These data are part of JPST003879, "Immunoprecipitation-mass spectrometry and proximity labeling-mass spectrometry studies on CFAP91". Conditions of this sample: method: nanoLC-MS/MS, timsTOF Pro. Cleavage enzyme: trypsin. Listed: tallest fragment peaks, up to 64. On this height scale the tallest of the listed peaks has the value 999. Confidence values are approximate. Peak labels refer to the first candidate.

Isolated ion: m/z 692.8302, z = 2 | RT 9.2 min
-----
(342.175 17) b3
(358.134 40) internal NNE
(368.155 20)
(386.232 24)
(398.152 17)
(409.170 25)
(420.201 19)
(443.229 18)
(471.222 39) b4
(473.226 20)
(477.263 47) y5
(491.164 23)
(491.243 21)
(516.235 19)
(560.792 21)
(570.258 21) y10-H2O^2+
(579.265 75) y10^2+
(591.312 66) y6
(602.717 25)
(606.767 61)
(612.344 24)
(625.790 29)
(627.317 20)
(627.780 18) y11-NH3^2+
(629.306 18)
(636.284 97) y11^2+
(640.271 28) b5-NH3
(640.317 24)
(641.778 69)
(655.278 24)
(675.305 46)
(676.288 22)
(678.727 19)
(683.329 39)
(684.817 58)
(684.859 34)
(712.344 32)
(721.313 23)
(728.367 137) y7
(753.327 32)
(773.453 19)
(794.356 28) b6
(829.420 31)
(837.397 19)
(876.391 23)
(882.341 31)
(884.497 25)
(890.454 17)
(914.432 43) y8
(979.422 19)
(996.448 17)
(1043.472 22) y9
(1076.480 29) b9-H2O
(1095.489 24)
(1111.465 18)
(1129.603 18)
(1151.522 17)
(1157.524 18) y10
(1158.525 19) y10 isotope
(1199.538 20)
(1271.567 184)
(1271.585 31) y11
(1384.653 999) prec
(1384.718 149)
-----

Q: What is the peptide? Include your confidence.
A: INNEWHNSVSGK
Conf.: confident

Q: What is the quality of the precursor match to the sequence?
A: m/z calculated: 692.8338. Resulting error: -5.3 ppm.

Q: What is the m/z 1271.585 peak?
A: The signal at m/z 1271.585 is annotated y11: the last 11 residues (NNEWHNSVSGK), charge 1+.

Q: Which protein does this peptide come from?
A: Aldehyde dehydrogenase 1A1 (Aldh1a1, P24549), residues 25 to 36.